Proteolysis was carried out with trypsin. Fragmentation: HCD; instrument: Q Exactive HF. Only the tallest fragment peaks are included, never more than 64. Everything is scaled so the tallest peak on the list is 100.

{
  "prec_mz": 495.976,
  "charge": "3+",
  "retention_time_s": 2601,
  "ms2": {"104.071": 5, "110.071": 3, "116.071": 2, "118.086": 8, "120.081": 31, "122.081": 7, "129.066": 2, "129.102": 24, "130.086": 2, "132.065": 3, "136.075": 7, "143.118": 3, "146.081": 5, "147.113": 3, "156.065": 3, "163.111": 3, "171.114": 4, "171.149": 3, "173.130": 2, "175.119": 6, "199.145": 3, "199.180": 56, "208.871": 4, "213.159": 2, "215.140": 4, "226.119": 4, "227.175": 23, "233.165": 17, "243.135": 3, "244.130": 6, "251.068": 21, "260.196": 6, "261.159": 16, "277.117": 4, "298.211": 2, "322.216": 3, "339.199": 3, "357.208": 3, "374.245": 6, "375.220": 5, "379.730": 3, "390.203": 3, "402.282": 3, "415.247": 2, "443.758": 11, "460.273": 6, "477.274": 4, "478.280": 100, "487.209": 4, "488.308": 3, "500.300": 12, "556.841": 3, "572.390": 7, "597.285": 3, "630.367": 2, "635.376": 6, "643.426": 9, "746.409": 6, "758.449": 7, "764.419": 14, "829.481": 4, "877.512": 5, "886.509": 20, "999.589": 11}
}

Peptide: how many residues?
Peptide length = 14 residues.

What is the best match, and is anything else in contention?
LLFLLGADAGLVKR, probability 99%

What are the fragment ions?
| m/z | ion |
|---|---|
| 120.081 | imm F |
| 175.119 | y1 |
| 199.180 | a2 |
| 227.175 | b2 |
| 322.216 | y6^2+ |
| 374.245 | b3 |
| 379.730 | y7^2+ |
| 402.282 | y3 |
| 415.247 | y8^2+ |
| 443.758 | y9^2+ |
| 500.300 | y10^2+ |
| 556.841 | y11^2+ |
| 572.390 | y5 |
| 643.426 | y6 |
| 758.449 | y7 |
| 829.481 | y8 |
| 886.509 | y9 |
| 999.589 | y10 |

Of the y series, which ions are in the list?
y1, y3, y5, y6, y7, y8, y9, y10 and y11.

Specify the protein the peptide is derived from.
NADH-ubiquinone oxidoreductase 75 kDa subunit, mitochondrial (pdam_00005805, A0A3M6UVB5, Pocillopora damicornis), residues 526 to 539 (other genes whose proteins hold it: 1).

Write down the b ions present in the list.
b2 and b3.